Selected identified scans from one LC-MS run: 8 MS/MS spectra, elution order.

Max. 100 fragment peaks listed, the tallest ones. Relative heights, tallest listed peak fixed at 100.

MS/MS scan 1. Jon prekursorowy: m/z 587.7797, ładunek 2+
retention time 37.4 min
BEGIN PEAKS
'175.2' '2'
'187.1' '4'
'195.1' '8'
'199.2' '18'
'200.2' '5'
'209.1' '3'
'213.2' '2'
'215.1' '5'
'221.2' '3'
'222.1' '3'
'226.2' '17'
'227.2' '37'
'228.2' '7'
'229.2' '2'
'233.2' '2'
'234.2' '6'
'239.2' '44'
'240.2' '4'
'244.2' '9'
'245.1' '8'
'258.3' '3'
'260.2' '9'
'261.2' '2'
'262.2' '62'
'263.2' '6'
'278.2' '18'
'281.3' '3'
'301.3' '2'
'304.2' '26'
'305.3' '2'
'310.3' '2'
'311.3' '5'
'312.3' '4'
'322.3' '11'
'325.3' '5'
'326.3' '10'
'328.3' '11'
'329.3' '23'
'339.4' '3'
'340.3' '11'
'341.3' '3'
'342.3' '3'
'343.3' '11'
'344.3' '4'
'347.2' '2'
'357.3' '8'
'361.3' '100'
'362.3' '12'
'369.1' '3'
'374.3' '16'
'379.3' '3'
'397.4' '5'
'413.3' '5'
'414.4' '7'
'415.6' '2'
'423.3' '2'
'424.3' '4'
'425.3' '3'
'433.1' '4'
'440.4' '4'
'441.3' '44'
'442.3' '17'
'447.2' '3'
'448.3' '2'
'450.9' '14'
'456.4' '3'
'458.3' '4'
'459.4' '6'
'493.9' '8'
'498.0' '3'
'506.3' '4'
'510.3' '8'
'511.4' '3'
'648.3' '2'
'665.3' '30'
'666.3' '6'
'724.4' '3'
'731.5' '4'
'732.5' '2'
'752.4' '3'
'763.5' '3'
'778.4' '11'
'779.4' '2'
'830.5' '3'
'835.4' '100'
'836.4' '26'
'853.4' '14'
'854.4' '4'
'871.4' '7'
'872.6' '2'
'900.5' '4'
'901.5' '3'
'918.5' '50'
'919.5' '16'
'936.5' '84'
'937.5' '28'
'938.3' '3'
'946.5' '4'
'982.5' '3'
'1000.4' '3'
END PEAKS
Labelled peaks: 175.2 -> y1; 304.2 -> y2; 665.3 -> y5; 778.4 -> y6; 835.4 -> y7; 936.5 -> y8; 239.2 -> b2; 340.3 -> b3; 510.3 -> b5; 871.4 -> b8; 1000.4 -> b9; 221.2 -> b2-H2O; 322.3 -> b3-H2O; 379.3 -> b4-H2O; 724.4 -> b7-H2O; 853.4 -> b8-H2O; 982.5 -> b9-H2O; 511.4 -> b5 isotope; 666.3 -> y5 isotope; 779.4 -> y6 isotope; 836.4 -> y7 isotope; 854.4 -> b8-H2O isotope; 872.6 -> b8 isotope; 937.5 -> y8 isotope
Sequence: THTGITMEER
How sure: 0.99
Modifications: none
Chemical formula: C47H79N15O18S
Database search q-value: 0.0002
Measured neutral mass: 1173.545 Da

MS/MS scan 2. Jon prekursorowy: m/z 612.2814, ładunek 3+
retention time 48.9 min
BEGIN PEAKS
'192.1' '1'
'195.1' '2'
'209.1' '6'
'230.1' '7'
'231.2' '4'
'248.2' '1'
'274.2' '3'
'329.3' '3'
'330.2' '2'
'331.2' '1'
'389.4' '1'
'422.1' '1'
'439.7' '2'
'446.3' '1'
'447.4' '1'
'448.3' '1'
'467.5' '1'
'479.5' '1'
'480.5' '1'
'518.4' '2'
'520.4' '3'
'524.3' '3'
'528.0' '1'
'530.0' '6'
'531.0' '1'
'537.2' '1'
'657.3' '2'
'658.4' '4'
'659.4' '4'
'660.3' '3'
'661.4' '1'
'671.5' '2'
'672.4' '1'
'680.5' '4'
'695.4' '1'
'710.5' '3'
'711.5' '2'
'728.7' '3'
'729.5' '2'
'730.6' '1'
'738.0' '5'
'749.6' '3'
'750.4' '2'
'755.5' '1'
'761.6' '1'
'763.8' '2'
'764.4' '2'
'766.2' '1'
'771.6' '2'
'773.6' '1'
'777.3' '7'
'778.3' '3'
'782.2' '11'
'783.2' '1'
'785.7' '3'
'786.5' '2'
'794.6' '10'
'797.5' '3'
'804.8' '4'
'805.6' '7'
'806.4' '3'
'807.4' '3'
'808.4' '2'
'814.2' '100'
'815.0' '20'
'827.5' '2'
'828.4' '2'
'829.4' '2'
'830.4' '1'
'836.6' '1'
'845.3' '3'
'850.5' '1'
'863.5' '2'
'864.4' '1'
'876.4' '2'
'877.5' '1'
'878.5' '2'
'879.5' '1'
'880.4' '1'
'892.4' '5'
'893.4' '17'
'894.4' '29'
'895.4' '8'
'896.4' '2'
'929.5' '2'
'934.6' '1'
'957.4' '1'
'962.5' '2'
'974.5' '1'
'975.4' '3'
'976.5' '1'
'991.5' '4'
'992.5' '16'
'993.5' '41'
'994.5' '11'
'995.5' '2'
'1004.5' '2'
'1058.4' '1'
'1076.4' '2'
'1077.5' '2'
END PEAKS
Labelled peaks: 680.5 -> y5; 777.3 -> y6; 993.5 -> y8; 814.2 -> y13²⁺; 209.1 -> b2; 778.3 -> y6 isotope; 994.5 -> y8 isotope
Sequence: AHPFNQM[Oxidation]DTPEEFKK
How sure: 0.90
Modifications: oxidation on M7
Chemical formula: C81H119N21O26S
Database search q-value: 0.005
Measured neutral mass: 1833.822 Da

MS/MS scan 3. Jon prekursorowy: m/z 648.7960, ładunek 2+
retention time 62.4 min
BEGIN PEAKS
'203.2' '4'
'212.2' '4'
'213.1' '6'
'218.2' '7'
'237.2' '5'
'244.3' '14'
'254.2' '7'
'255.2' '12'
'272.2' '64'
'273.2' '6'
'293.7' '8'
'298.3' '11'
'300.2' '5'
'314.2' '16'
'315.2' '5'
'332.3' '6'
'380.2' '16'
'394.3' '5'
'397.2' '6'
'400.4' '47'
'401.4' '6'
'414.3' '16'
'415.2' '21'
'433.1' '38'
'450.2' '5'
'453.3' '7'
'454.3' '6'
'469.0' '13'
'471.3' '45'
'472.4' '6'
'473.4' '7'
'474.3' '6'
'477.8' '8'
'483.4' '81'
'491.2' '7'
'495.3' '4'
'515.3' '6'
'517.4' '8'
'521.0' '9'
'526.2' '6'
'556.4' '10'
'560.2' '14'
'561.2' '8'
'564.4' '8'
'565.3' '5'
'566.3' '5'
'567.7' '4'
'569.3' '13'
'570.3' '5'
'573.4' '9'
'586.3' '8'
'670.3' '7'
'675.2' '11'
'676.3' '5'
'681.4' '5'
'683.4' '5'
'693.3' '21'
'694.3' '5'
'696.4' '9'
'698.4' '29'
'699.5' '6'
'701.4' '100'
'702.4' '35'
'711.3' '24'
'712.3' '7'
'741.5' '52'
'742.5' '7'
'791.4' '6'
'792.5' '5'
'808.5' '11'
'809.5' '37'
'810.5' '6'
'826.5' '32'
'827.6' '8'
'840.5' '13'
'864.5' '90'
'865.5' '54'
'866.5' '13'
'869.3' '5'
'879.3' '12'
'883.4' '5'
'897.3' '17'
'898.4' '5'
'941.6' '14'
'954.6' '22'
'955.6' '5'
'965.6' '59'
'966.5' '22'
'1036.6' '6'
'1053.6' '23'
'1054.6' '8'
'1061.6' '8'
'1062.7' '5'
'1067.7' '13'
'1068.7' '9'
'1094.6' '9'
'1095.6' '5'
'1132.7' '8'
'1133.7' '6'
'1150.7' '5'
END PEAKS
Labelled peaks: 272.2 -> y2; 400.4 -> y3; 586.3 -> y4; 701.4 -> y5; 864.5 -> y6; 965.6 -> y7; 483.4 -> y7²⁺; 1094.6 -> y8; 203.2 -> b2; 332.3 -> b3; 711.3 -> b6; 897.3 -> b7; 254.2 -> y2-H2O; 255.2 -> y2-NH3; 569.3 -> y4-NH3; 314.2 -> b3-H2O; 415.2 -> b4-H2O; 693.3 -> b6-H2O; 879.3 -> b7-H2O; 433.1 -> b4 or y6²⁺; 401.4 -> y3 isotope; 570.3 -> y4-NH3 isotope; 694.3 -> b6-H2O isotope; 702.4 -> y5 isotope; 712.3 -> b6 isotope; 865.5 -> y6 isotope; 898.4 -> b7 isotope; 966.5 -> y7 isotope; 1095.6 -> y8 isotope
Sequence: DSETYDWKPR
How sure: 0.99
Modifications: none
Chemical formula: C57H81N15O20
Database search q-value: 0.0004
Measured neutral mass: 1295.577 Da

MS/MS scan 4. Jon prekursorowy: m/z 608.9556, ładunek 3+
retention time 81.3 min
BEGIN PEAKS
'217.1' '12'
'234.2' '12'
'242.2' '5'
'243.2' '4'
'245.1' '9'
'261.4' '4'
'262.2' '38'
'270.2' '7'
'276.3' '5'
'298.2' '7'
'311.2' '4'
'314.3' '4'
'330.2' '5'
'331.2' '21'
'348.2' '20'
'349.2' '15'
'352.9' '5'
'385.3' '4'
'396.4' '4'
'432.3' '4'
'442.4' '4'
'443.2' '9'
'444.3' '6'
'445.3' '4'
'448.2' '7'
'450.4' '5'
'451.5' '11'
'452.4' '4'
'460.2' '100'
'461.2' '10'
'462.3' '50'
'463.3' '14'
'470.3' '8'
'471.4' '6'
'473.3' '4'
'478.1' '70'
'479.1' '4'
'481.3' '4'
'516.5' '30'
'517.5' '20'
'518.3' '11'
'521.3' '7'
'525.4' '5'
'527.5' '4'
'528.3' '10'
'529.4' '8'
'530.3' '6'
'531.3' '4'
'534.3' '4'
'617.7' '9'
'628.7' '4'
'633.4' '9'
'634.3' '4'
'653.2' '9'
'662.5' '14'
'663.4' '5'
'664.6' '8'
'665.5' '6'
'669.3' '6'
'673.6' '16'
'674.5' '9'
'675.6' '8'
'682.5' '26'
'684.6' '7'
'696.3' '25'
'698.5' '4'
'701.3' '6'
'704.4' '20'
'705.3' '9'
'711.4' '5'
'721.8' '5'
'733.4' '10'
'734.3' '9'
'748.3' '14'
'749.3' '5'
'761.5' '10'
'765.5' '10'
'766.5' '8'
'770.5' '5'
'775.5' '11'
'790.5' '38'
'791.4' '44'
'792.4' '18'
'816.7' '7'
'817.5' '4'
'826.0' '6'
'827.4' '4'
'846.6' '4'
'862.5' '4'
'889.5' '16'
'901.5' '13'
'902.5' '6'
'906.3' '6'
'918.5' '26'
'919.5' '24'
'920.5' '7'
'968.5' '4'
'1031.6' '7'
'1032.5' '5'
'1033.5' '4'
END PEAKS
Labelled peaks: 276.3 -> y2; 462.3 -> y3; 704.4 -> y5; 791.4 -> y6; 270.2 -> b2; 470.3 -> b4; 633.4 -> b5; 748.3 -> b6; 862.5 -> b7; 460.2 -> b8²⁺; 617.7 -> b11²⁺; 682.5 -> b12²⁺; 775.5 -> b13²⁺; 901.5 -> b8-H2O; 451.5 -> b8-H2O²⁺; 242.2 -> a2; 463.3 -> y3 isotope; 634.3 -> b5 isotope; 705.3 -> y5 isotope; 749.3 -> b6 isotope; 792.4 -> y6 isotope
Sequence: LREAYDNGDSIEWTR
How sure: 0.99
Modifications: none
Chemical formula: C78H117N23O28
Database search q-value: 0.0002
Measured neutral mass: 1823.845 Da

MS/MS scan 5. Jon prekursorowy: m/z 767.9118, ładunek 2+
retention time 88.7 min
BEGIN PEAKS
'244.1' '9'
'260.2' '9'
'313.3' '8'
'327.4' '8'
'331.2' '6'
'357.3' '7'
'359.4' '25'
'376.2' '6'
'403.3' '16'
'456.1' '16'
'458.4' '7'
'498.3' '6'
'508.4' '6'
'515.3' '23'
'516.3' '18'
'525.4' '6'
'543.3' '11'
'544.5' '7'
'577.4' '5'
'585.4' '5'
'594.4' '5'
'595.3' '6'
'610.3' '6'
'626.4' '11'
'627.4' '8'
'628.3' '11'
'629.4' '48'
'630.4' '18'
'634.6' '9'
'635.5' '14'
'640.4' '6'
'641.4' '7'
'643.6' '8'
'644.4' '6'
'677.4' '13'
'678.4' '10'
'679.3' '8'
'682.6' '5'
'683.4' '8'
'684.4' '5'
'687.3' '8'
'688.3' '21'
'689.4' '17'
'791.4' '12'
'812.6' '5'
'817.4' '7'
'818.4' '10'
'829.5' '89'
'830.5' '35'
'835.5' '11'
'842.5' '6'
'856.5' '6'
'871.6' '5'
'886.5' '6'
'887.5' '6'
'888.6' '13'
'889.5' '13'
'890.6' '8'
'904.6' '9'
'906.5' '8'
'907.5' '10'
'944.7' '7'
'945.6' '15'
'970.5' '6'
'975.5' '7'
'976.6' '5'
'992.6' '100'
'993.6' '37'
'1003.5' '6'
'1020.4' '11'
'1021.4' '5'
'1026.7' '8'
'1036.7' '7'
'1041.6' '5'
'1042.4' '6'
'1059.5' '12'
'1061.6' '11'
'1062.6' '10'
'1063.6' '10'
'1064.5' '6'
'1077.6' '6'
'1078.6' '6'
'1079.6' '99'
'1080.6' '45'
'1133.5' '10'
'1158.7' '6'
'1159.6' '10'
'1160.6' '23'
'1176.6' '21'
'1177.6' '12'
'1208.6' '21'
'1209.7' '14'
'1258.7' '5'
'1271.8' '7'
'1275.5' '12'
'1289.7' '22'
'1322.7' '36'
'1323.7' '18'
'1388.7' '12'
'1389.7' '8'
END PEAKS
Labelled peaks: 260.2 -> y2; 359.4 -> y3; 458.4 -> y4; 515.3 -> y5; 629.4 -> y6; 829.5 -> y8; 992.6 -> y9; 1079.6 -> y10; 1208.6 -> y11; 1322.7 -> y12; 456.1 -> b4; 543.3 -> b5; 835.5 -> b7; 906.5 -> b8; 1020.4 -> b9; 1077.6 -> b10; 1176.6 -> b11; 1275.5 -> b12; 1388.7 -> b13; 498.3 -> y5-NH3; 683.4 -> y7-NH3; 975.5 -> y9-NH3; 1061.6 -> y10-H2O; 525.4 -> b5-H2O; 688.3 -> b6-H2O; 817.4 -> b7-H2O; 818.4 -> b7-NH3; 1003.5 -> b9-NH3; 1059.5 -> b10-H2O; 1158.7 -> b11-H2O; 1159.6 -> b11-NH3; 1258.7 -> b12-NH3; 630.4 -> y6 isotope; 830.5 -> y8 isotope; 993.6 -> y9 isotope; 1021.4 -> b9 isotope; 1080.6 -> y10 isotope; 1177.6 -> b11 isotope; 1209.7 -> y11 isotope; 1323.7 -> y12 isotope; 1389.7 -> b13 isotope
Sequence: VLNESYEANGVVLK
How sure: 0.99
Modifications: none
Chemical formula: C68H111N17O23
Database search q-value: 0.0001
Measured neutral mass: 1533.809 Da

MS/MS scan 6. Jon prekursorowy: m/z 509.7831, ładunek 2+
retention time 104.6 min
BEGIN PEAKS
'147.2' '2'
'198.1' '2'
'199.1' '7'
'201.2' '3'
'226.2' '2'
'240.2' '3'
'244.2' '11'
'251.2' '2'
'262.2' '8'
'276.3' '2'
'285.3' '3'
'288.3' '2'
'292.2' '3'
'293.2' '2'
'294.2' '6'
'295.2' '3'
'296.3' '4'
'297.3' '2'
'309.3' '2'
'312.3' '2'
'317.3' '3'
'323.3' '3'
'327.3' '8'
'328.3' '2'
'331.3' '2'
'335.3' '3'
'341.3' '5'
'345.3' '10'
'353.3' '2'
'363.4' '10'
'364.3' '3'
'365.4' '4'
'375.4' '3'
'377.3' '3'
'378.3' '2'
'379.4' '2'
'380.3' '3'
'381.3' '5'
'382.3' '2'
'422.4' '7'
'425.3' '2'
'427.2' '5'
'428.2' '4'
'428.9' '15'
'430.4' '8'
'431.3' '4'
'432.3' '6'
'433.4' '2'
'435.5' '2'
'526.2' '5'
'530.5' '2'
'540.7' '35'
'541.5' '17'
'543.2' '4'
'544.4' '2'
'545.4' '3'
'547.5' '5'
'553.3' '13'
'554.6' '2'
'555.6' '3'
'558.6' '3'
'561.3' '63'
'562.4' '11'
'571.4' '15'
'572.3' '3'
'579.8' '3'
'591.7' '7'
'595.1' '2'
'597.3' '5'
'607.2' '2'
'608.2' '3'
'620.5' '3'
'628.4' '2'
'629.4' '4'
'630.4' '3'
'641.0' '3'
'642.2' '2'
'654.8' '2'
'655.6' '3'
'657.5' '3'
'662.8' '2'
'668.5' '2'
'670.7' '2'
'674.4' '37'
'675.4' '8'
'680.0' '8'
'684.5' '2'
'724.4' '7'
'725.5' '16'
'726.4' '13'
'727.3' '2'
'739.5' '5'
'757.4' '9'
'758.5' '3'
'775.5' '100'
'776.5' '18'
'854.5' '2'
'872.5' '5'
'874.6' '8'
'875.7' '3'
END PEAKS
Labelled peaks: 147.2 -> y1; 262.2 -> y2; 561.3 -> y4; 674.4 -> y5; 775.5 -> y6; 874.6 -> y7; 244.2 -> b3; 345.3 -> b4; 571.4 -> b6; 757.4 -> b7; 872.5 -> b8; 428.9 -> y7-H2O²⁺; 226.2 -> b3-H2O; 327.3 -> b4-H2O; 553.3 -> b6-H2O; 739.5 -> b7-H2O; 854.5 -> b8-H2O; 562.4 -> y4 isotope; 572.3 -> b6 isotope; 675.4 -> y5 isotope; 776.5 -> y6 isotope; 875.7 -> y7 isotope
Sequence: SGVTLLWDK
How sure: 0.99
Modifications: none
Chemical formula: C47H75N11O14
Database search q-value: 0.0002
Measured neutral mass: 1017.552 Da

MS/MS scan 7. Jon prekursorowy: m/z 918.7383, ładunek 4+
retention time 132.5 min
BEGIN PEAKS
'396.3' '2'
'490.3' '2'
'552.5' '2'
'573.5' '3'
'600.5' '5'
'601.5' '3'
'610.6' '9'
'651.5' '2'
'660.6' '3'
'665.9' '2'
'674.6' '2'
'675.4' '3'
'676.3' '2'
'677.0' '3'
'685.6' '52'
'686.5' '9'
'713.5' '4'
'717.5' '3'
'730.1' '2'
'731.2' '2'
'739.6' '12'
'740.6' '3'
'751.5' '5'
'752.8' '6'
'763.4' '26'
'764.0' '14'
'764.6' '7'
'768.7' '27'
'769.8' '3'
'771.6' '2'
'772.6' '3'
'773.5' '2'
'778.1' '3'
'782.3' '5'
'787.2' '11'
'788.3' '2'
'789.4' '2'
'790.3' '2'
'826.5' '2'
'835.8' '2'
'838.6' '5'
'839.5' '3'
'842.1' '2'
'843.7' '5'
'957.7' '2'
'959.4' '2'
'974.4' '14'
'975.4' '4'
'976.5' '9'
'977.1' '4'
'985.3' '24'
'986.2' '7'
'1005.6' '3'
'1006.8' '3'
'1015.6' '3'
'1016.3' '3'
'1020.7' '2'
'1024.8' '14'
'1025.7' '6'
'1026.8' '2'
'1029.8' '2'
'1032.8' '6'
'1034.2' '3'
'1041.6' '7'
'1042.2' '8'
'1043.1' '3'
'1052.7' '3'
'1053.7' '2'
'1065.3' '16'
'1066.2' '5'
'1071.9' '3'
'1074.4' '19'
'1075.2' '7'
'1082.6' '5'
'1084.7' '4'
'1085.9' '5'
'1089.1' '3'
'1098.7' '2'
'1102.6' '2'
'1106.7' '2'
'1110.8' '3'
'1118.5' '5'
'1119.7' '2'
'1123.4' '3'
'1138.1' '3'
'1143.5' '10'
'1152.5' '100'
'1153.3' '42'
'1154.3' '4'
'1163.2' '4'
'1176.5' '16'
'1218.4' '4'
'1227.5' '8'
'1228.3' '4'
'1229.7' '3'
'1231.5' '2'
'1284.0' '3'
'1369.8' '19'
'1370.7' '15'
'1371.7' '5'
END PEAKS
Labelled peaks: 573.5 -> y5; 1102.6 -> y11; 1369.8 -> y14; 685.6 -> y14²⁺; 763.4 -> y15²⁺; 985.3 -> y19²⁺; 1227.5 -> y23²⁺; 751.5 -> b7; 1106.7 -> b10; 610.6 -> b11²⁺; 739.6 -> b13²⁺; 1024.8 -> b18²⁺; 1074.4 -> b19²⁺; 1152.5 -> b20²⁺; 768.7 -> b20³⁺; 1065.3 -> b19-H2O²⁺; 974.4 -> y10 or b17²⁺; 1370.7 -> y14 isotope
Sequence: RASLPPEVQQIEEILDQTVRPGLQGDGGDLDVVK
How sure: 0.99
Modifications: none
Chemical formula: C158H263N45O55
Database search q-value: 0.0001
Measured neutral mass: 3670.924 Da

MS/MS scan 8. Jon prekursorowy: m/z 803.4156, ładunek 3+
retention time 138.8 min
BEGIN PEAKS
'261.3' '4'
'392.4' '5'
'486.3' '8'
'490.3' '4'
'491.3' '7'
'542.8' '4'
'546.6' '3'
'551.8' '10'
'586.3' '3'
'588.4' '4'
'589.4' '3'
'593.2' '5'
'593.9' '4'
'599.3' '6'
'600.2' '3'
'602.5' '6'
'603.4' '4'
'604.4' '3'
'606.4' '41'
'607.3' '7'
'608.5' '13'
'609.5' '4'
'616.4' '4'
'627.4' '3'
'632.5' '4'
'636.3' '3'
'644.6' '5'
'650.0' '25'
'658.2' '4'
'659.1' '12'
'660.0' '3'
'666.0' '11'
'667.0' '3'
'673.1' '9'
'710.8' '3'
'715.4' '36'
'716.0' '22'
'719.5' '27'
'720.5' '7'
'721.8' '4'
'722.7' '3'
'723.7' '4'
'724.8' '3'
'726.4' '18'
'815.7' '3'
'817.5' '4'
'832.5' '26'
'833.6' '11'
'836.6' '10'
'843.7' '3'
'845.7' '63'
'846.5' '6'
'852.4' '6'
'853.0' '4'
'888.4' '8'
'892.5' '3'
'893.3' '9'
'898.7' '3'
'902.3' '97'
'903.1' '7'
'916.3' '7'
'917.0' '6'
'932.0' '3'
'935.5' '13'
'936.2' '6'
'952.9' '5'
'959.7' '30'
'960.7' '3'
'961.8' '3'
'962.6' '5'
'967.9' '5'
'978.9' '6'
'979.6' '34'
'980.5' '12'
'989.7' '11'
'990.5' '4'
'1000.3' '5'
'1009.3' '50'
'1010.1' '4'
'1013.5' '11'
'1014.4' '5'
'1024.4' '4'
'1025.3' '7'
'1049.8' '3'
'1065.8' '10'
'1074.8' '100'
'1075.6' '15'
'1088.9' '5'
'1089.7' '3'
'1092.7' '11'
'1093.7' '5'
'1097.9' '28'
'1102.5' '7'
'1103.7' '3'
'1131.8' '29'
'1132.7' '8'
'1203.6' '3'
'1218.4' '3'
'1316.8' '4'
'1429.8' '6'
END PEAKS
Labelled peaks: 261.3 -> y2; 392.4 -> y3; 491.3 -> y4; 606.4 -> y5; 719.5 -> y6; 832.5 -> y7; 979.6 -> y8; 1092.7 -> y9; 1097.9 -> y19²⁺; 1102.5 -> b10; 551.8 -> b10²⁺; 1203.6 -> b11; 602.5 -> b11²⁺; 1316.8 -> b12; 659.1 -> b12²⁺; 1429.8 -> b13; 715.4 -> b13²⁺; 845.7 -> b15²⁺; 902.3 -> b16²⁺; 959.7 -> b17²⁺; 1009.3 -> b18²⁺; 1074.8 -> b19²⁺; 1131.8 -> b20²⁺; 588.4 -> y5-H2O; 962.6 -> y8-NH3; 599.3 -> b6-H2O; 650.0 -> b12-H2O²⁺; 836.6 -> b15-H2O²⁺; 1065.8 -> b19-H2O²⁺; 1013.5 -> b9-H2O or y17²⁺; 600.2 -> b6-H2O isotope; 607.3 -> y5 isotope; 720.5 -> y6 isotope; 833.6 -> y7 isotope; 980.5 -> y8 isotope; 1093.7 -> y9 isotope; 1103.7 -> b10 isotope
Sequence: DVPAM[Oxidation]SEERATLLFILDVMNK
How sure: 0.99
Modifications: oxidation on M5
Chemical formula: C105H174N26O34S2
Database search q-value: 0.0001
Measured neutral mass: 2407.225 Da

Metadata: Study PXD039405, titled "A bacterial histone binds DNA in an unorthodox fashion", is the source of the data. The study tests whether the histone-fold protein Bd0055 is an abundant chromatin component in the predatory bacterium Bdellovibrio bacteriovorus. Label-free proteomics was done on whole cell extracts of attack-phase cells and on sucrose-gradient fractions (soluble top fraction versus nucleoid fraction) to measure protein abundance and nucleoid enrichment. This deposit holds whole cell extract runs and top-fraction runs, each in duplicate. Sample details: organism: Bdellovibrio bacteriovorus; material: cells; extract: sucrose gradient top fraction (soluble cytosolic proteins); method: LTQ Orbitrap Velos, CID, 120 min stepped gradient. The protease used was trypsin. Precursors were fragmented using CID. The fragment scans are low resolution (about ±0.5 m/z).